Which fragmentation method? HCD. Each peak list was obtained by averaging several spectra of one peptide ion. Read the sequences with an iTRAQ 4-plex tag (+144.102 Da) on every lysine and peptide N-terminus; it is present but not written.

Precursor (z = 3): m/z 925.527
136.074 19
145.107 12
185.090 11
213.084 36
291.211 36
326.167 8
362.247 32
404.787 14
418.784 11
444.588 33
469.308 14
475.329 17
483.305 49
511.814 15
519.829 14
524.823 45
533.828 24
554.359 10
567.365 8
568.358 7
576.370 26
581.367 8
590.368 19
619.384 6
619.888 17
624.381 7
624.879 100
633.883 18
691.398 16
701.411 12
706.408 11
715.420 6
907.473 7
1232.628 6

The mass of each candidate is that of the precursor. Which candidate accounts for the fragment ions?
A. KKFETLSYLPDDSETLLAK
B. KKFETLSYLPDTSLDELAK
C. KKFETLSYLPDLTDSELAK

C (KKFETLSYLPDLTDSELAK). Series b and y, matched ions: 10 for A, 10 for B and 12 for C.

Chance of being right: 0.99
Explained peaks:
136.074 → imm(Y)
145.107 → intact tag
185.090 → PD-CO internal
213.084 → PD internal
291.211 → y1
326.167 → LPD internal
362.247 → y2
418.784 → b3++
475.329 → y3
483.305 → b4++
524.823 → b5-H2O++
533.828 → b5++
581.367 → b6-H2O++
590.368 → b6++
624.879 → b7-H2O++
633.883 → b7++
691.398 → y5
706.408 → b8-H2O++
715.420 → b8++
907.473 → y7
1232.628 → y10